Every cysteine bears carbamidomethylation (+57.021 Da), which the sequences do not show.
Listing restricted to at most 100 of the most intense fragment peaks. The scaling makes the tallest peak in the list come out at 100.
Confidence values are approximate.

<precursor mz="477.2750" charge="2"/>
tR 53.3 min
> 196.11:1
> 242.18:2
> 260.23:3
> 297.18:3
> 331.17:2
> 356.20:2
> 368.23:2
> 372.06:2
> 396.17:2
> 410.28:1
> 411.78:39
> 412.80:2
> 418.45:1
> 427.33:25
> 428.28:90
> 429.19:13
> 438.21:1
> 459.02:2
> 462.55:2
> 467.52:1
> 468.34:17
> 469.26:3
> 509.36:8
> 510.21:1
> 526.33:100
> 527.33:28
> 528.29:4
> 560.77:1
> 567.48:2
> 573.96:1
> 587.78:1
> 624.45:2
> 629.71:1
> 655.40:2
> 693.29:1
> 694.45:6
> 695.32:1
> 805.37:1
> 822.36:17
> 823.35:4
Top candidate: VGAAQVPAQL, probability 0.99
Molecular formula: C42H72N12O13
Monoisotopic mass: 952.5342 Da
Explained intensity: 78%
Precursor neutral mass: 952.535 Da
Order not shown by the fragments: V1-Q5, P7-A8
Peaks accounted for:
260.23 → y2
427.33 → b5
428.28 → y4
429.19 → y4 isotope
468.34 → parent-18^2
526.33 → b6
527.33 → y5
528.29 → y5 isotope
694.45 → b8
695.32 → b8 isotope
822.36 → b9
823.35 → b9 isotope

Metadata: The sample was taken from Homo sapiens. Digestion enzyme: chymotrypsin. Note that fragmentation was by CID. Expect fragment mass errors of up to 0.5 m/z.